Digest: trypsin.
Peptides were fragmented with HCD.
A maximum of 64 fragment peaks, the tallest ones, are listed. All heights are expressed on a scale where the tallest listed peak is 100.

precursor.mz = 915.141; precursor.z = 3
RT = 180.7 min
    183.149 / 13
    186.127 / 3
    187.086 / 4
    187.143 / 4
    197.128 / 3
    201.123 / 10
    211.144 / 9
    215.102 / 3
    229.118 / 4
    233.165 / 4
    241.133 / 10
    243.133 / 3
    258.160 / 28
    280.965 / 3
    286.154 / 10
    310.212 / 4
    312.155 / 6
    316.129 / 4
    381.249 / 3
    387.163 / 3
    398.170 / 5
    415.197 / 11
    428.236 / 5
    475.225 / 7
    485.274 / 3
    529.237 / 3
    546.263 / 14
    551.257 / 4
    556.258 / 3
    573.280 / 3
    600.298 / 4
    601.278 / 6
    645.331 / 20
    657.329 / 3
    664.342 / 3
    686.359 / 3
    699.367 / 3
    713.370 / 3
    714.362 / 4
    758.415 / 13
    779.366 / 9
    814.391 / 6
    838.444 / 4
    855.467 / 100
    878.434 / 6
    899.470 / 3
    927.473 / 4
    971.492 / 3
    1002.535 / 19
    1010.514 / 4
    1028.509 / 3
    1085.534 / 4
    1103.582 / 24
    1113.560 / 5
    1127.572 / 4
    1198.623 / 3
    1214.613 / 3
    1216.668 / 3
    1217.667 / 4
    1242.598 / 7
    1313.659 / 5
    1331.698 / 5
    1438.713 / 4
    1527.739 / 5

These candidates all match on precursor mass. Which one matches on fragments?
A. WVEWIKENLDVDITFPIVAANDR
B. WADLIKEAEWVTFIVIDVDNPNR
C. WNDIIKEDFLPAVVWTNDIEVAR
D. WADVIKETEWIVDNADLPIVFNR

Answer: A
b and y ions with a match: 20 for A, 3 for B, 3 for C and 1 for D.

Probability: 99%
Fragment ions: y_4 = 475.225, y_5 = 546.263, y_6 = 645.331, y_7 = 758.415, y_8 = 855.467, y_8++ = 428.236, y_9 = 1002.535, y_10 = 1103.582, y_11 = 1216.668, y_12 = 1331.698, b_2 = 286.154, b_3 = 415.197, b_4 = 601.278, b_5 = 714.362, b_7 = 971.492, b_8 = 1085.534, b_9 = 1198.623, b_10 = 1313.659, b_10++ = 657.329, b_12 = 1527.739, y_3-NH3 = 387.163, y_5-NH3 = 529.237, y_8-NH3 = 838.444, a_2 = 258.160, a_4 = 573.280, int. PI-CO = 183.149, int. VE-CO = 201.123, int. PI = 211.144, int. DV = 215.102, int. VE = 229.118, int. PIV = 310.212, int. EW = 316.129, int. PIVA = 381.249, int. IKEN = 485.274, y_11 13C = 1217.667